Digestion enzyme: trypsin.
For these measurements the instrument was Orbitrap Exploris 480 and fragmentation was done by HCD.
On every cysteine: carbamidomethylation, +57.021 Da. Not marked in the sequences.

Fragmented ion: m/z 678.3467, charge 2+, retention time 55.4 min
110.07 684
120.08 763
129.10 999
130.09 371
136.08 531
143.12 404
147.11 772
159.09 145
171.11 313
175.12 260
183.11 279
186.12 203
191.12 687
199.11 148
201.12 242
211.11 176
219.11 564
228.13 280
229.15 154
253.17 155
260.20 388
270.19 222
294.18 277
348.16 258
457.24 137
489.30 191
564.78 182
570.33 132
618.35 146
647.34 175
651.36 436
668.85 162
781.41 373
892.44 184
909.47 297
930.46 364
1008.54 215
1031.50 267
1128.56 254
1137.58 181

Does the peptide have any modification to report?
No, none.

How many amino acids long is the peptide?
12 residues long.

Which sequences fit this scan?
1) LNPTSSGEIYFK	99%

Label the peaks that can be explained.
immonium F: 120.08
y1-H2O: 129.10
y1-NH3: 130.09
immonium Y: 136.08
y1: 147.11
b2-NH3: 211.11
b2: 228.13
y2: 294.18
y3: 457.24
y10++: 564.78
y4: 570.33
y8: 930.46
y9: 1031.50
y10: 1128.56
Likely interfering peptide: AFEVQYETGAIK [z=2] - b2 219.11, y2 260.20, b3 348.16, y5 489.30, y6 618.35, y7 781.41, y8 909.47, y9 1008.54, y10 1137.58